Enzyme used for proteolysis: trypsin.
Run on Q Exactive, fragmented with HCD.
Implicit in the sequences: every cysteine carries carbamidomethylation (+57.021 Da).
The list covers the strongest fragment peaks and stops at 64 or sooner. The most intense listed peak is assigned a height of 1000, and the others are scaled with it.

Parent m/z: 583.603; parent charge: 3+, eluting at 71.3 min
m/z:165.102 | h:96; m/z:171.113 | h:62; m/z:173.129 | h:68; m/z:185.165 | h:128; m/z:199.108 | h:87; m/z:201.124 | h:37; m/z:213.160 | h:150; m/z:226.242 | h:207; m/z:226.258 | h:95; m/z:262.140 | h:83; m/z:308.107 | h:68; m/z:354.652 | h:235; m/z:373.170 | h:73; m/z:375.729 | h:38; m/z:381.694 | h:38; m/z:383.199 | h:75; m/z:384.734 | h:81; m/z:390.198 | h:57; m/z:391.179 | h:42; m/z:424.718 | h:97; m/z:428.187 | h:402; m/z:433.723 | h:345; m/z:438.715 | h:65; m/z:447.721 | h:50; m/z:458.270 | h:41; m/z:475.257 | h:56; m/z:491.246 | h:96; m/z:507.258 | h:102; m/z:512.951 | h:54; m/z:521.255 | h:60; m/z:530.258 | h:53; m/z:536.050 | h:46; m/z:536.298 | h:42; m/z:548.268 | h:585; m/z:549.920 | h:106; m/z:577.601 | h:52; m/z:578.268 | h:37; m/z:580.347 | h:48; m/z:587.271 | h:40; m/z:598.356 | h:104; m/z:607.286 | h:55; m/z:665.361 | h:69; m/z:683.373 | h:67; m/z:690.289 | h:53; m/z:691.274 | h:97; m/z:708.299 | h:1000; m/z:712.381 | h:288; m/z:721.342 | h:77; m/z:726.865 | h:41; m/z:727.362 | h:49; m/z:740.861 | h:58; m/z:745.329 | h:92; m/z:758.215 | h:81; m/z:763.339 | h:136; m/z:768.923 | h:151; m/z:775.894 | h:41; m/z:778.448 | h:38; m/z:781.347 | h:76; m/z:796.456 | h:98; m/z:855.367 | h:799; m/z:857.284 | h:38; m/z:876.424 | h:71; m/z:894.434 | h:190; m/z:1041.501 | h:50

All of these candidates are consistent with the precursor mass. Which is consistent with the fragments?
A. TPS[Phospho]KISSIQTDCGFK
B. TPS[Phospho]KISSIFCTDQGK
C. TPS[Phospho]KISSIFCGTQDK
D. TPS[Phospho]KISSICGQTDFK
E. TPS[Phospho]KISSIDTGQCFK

Best fit: C
Matched fragment ions of the b and y series: 8 for A, 13 for B, 16 for C, 8 for D and 8 for E.

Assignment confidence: 0.85
Alternatives: TPSKIS[Phospho]SIFCGTQDK (0.10)
Assigned peaks for the leading candidate: a2 at 171.113, int(IS-CO) at 173.129, b2 at 199.108, int(IS) at 201.124, y2 at 262.140, int(FC) at 308.107, y6²⁺ at 354.652, y3-NH3 at 373.170, y3 at 390.198, b7²⁺ at 391.179, y7²⁺ at 428.187, b8-H2O²⁺ at 438.715, b8²⁺ at 447.721, y4 at 491.246, b9²⁺ at 521.255, y5-H2O at 530.258, y5 at 548.268, y14³⁺ at 549.920, precursor-H2O³⁺ at 577.601, b5 at 607.286, b7-H3PO4 at 683.373, y6-H2O at 690.289, y6-NH3 at 691.274, y6 at 708.299, y13-H3PO4²⁺ at 726.865, y13-H3PO4²⁺ M+1 at 727.362, b7-H2O at 763.339, b7 at 781.347, b8-H3PO4 at 796.456, y7 at 855.367, b8-H2O at 876.424, b8 at 894.434, b9 at 1041.501